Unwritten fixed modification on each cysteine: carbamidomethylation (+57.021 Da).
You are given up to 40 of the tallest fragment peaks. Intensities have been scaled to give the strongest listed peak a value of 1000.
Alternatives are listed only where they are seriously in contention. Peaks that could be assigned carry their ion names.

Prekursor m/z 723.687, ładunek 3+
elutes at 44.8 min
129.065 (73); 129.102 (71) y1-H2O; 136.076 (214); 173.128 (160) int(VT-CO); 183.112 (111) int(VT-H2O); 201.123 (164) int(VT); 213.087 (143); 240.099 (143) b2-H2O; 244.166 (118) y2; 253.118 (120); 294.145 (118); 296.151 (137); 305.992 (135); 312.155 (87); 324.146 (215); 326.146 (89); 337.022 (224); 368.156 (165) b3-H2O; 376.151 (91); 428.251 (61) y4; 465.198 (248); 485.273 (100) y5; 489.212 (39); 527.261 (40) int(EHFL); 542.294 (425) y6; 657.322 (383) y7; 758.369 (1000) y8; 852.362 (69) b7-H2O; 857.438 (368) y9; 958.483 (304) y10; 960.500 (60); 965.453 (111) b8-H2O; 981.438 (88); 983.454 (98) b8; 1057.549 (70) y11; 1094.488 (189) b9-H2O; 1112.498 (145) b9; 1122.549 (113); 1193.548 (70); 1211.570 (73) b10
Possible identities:
1) EQQAEHFLEVTVTDGGPSPK (99%)
Modifications: none
Molecular formula: C94H145N25O34
Explained intensity: 66%
Bond coverage: 10 of 19
Source protein: Protocadherin Fat 3 (FAT3, Q8TDW7)
Position in protein: 1215-1234

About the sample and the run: The sample was obtained from Homo sapiens. The peptides result from digestion with trypsin. The data were collected using HCD fragmentation.